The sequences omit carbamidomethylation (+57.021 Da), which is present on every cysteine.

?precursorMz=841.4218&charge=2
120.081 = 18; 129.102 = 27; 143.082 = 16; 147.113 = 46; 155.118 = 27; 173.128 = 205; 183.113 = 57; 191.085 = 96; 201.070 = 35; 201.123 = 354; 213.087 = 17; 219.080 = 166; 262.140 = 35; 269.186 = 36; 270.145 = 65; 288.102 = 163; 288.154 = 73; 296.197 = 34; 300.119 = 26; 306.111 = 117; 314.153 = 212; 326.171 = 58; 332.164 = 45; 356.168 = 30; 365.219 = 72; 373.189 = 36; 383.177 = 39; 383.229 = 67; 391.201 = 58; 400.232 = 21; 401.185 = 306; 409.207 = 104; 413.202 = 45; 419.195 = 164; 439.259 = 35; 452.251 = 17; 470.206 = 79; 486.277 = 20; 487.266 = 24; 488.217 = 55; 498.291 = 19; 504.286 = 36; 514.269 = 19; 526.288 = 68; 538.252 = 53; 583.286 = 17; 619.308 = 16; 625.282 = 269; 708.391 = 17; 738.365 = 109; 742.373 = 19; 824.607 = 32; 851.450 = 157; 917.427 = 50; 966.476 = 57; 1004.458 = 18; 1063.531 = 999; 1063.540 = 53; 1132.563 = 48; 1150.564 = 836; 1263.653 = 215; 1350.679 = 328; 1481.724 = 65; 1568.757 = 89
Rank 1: ISMSLSPDLLSEFDK (confidence 99%)
PTMs: none
Molecular formula: C74H120N16O26S
Theoretical neutral mass: 1680.8280 Da
Precursor mass error: +0.6 ppm
Matched intensity: 86%
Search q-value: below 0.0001
From protein: Putative nickel-responsive regulator (NVIE_014970, A0A060HQC0)
Precursor neutral mass: 1680.829 Da
Order not shown by the fragments: none
Peak identities: 120.08 F immonium, 129.10 y1-H2O, 147.11 y1, 173.13 a2, 183.11 b2-H2O, 191.09 internal SM-CO, 201.07 internal SM-H2O, 201.12 b2, 213.09 internal PD, 219.08 internal SM, 262.14 y2, 270.15 internal SLS-H2O, 288.10 internal SMS-H2O, 288.15 internal SLS, 300.12 internal SPD, 306.11 internal SMS, 314.15 b3-H2O, 326.17 internal PDL, 332.16 b3, 391.20 y3-H2O, 401.19 b4-H2O, 409.21 y3, 413.20 internal LSPD, 419.20 b4, 514.27 b5-H2O, 526.29 internal PDLLS, 538.25 y4, 619.31 b6, 625.28 y5, 738.37 y6, 851.45 y7, 966.48 y8, 1063.53 y9, 1150.56 y10, 1263.65 y11, 1350.68 y12, 1481.72 y13, 1568.76 y14

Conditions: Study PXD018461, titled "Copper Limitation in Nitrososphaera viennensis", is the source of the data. Sample from Nitrososphaera viennensis EN76. Conditions of this sample: strain: EN76; material: cells; treatment: copper limitation (TETA chelator); time: 13 days; extract: TRIzol protein extract. The enzyme used for digestion was trypsin. Measurements were performed with Q Exactive Plus as the instrument. Processing: isotope clusters collapsed and converted to charge 1; other peaks left as measured.